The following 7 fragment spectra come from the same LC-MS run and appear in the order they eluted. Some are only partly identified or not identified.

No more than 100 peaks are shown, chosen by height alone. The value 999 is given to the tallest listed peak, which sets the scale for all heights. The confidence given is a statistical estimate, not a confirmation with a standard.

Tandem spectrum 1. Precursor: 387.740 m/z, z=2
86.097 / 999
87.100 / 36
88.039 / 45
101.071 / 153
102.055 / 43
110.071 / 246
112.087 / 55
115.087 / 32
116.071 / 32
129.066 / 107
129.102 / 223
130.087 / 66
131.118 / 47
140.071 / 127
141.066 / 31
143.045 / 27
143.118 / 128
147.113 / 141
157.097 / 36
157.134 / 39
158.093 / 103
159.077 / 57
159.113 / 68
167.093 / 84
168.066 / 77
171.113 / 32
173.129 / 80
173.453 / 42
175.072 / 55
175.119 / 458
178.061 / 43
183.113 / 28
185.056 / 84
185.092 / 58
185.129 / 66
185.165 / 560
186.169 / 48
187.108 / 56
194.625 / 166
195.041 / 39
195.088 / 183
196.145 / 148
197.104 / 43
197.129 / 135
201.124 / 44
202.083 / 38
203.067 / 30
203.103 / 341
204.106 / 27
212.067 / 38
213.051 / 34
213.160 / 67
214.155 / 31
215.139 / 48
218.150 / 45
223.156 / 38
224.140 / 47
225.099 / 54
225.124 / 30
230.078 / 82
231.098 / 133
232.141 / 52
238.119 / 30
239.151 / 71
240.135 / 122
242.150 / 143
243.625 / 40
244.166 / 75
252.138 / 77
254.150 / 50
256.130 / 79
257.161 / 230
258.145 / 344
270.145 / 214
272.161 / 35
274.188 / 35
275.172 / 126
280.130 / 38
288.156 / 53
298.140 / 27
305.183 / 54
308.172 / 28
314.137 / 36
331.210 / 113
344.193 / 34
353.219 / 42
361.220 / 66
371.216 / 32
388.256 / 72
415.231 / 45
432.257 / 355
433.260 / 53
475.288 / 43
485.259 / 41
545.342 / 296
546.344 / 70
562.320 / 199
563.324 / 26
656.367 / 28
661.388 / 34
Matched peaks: 86.097 [L/I immonium], 87.100 [L/I immonium iso1], 101.071 [Q immonium], 129.102 [y1-H2O], 130.087 [y1-NH3], 147.113 [y1], 185.165 [a2], 186.169 [a2 iso1], 213.160 [b2], 257.161 [y2-H2O], 258.145 [y2-NH3], 270.145 [int(SSL-H2O)], 275.172 [y2], 288.156 [int(SSL)], 475.288 [y4], 562.320 [y5], 563.324 [y5 iso1], 661.388 [y6]
Candidates:
1. LVSSLQK: leaning

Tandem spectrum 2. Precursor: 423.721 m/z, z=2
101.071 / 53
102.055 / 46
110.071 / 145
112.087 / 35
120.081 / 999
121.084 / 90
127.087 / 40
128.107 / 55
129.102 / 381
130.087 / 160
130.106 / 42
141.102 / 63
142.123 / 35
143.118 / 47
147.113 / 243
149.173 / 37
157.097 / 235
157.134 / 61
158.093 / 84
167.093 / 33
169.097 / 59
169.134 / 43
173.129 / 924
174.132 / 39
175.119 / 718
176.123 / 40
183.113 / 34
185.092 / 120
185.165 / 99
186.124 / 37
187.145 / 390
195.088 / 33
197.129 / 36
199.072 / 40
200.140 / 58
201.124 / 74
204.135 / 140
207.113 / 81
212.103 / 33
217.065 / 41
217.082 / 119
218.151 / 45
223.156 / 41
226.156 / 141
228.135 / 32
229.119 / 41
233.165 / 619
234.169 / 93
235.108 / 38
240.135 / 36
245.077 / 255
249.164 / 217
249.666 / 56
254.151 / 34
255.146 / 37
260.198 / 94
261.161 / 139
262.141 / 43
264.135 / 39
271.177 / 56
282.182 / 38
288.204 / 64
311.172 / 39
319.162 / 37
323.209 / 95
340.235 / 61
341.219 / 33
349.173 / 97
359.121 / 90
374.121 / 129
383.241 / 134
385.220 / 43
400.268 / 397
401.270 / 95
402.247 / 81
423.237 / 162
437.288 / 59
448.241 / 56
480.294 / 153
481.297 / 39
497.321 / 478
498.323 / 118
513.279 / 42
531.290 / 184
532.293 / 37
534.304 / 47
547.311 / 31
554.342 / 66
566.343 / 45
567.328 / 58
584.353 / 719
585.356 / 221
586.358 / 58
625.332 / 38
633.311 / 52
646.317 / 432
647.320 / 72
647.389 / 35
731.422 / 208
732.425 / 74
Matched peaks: 102.055 [E immonium], 112.087 [R-NH3 immonium], 158.093 [y1-NH3], 173.129 [a2], 174.132 [a2 iso1], 175.119 [y1], 176.123 [y1 iso1], 183.113 [b2-H2O], 201.124 [b2], 271.177 [y2-NH3], 288.204 [y2], 359.121 [int(DEN)], 385.220 [y3-NH3], 402.247 [y3], 513.279 [y4-H2O], 531.290 [y4], 532.293 [y4 iso1], 646.317 [y5], 647.320 [y5 iso1]
Candidates:
1. SLDENIR: fairly confident

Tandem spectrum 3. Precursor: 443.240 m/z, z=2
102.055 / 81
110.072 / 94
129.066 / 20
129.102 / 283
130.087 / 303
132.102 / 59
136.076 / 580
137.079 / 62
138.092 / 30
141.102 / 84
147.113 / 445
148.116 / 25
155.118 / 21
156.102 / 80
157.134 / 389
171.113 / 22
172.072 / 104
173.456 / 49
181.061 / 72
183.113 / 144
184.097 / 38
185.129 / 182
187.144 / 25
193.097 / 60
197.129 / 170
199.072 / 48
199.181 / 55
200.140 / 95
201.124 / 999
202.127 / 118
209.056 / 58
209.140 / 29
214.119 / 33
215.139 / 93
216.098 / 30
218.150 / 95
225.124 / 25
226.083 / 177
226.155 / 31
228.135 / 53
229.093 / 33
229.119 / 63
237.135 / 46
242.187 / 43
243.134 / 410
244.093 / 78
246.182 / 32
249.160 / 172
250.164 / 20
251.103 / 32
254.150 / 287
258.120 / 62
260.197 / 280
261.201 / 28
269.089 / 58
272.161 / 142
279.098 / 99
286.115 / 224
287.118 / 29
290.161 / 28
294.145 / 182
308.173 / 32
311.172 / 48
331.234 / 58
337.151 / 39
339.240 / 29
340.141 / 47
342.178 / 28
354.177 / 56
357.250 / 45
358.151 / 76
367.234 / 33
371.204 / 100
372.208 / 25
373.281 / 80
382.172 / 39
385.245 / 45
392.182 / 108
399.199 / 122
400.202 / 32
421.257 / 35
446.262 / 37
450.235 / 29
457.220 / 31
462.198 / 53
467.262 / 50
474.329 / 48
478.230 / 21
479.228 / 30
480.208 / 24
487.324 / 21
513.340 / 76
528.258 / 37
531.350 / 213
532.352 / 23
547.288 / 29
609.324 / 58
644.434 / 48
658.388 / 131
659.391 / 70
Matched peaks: 129.102 [y1-H2O], 130.087 [y1-NH3], 136.076 [Y immonium], 137.079 [Y immonium iso1], 147.113 [y1], 148.116 [y1 iso1], 200.140 [y2-H2O], 201.124 [y2-NH3], 202.127 [y2-NH3 iso1], 218.150 [y2], 249.160 [a2], 250.164 [a2 iso1], 331.234 [y3], 392.182 [int(IYD)], 446.262 [y4], 609.324 [y5]
Candidates:
1. YIYDLAK: fairly confident

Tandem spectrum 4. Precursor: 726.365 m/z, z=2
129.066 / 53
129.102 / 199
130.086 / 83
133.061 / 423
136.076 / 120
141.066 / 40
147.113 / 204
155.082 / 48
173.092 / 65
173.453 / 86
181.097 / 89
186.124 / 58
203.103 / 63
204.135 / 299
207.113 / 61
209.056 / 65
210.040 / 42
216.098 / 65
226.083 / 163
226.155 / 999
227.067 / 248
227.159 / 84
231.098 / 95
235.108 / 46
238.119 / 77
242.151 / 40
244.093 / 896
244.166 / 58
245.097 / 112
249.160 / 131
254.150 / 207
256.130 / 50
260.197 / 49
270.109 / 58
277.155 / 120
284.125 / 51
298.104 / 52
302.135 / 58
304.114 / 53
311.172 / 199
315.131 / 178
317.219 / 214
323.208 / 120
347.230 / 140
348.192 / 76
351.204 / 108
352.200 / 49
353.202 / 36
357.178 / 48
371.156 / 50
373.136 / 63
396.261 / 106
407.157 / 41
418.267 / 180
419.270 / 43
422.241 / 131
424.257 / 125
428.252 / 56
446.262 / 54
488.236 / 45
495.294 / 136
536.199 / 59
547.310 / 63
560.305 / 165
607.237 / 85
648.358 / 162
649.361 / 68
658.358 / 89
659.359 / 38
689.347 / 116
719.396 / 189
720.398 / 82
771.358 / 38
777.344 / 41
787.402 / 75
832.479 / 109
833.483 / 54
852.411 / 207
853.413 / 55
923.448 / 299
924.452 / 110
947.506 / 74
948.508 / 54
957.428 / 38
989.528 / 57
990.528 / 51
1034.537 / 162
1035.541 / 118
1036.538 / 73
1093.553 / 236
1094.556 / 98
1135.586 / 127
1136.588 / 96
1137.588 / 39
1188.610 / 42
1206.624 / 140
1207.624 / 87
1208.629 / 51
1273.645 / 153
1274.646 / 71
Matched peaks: no assignments
Candidates: unassigned

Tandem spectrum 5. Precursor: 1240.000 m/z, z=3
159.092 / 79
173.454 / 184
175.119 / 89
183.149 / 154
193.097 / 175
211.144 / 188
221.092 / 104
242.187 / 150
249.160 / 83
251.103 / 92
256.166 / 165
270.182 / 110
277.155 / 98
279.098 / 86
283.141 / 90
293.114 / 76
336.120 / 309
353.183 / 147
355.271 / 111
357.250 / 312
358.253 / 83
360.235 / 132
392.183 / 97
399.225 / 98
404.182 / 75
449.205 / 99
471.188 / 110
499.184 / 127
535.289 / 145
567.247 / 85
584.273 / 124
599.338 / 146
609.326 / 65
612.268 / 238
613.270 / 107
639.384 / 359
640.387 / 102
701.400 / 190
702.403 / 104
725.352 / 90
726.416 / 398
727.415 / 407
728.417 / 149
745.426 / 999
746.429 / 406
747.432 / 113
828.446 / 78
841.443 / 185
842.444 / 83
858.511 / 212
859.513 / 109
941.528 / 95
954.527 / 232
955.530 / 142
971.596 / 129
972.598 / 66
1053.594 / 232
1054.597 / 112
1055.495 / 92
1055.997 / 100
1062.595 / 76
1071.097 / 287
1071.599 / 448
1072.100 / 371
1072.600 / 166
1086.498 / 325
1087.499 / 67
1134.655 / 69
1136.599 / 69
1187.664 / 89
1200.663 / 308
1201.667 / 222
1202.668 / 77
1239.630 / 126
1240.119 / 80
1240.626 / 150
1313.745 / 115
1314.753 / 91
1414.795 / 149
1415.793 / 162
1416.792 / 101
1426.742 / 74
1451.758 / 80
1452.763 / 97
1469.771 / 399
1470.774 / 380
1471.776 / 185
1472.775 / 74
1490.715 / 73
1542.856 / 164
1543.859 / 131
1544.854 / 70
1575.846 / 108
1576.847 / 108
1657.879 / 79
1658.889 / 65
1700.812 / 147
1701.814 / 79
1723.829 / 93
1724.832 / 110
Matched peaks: no assignments
Candidates: not identified

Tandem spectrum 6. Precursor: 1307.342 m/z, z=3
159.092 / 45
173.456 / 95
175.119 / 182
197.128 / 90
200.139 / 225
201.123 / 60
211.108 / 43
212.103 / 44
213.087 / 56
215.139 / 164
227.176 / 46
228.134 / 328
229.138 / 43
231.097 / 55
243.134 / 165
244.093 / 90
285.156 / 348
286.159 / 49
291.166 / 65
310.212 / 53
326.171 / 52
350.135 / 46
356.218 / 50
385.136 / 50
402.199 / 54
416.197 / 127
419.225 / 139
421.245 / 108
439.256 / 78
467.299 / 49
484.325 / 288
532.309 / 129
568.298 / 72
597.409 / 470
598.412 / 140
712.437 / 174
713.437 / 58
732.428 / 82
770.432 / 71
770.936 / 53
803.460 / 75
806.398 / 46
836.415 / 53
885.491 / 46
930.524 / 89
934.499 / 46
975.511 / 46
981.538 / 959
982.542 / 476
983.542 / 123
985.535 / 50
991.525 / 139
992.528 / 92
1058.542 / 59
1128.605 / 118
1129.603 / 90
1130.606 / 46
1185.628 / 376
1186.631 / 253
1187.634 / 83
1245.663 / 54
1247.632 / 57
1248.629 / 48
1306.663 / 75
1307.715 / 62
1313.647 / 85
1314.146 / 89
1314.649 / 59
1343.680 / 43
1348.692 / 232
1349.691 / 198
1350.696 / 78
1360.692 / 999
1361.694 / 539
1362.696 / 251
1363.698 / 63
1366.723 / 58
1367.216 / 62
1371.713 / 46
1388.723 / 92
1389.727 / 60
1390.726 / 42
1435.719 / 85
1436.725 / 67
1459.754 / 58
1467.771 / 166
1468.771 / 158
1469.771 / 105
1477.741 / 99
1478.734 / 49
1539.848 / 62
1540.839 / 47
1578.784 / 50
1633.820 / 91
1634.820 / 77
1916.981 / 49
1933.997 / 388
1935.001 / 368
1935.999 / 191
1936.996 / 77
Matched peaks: 200.139 [a2], 211.108 [b2-NH3], 228.134 [b2], 229.138 [b2 iso1], 285.156 [b3], 286.159 [b3 iso1], 291.166 [y3], 402.199 [y4-NH3], 419.225 [y4], 532.309 [y5], 732.428 [y7], 803.460 [y8], 934.499 [y9], 991.525 [y10], 992.528 [y10 iso1], 1388.723 [y14], 1389.727 [y14 iso1], 1390.726 [y14 iso2], 1633.820 [y17], 1634.820 [y17 iso1]
Candidates:
1. NIGM[+15.9949]LSANEASVINETTGKINIGTSPNSVGMASIIQGSK: fairly confident

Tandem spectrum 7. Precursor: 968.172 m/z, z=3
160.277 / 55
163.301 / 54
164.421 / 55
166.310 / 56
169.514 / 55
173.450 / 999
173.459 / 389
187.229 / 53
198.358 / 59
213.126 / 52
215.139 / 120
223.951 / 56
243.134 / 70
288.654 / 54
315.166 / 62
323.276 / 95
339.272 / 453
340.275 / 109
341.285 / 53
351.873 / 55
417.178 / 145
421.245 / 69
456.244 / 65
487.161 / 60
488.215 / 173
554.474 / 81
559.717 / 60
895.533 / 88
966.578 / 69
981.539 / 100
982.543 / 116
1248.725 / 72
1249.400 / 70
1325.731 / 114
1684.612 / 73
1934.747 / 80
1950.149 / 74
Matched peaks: no assignments
Candidates: no confident match

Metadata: The sample is from Fusobacterium nucleatum subsp. nucleatum ATCC 23726. Protein digestion was performed with trypsin. Mass spectrometer: Orbitrap Fusion. Fragmentation method: HCD.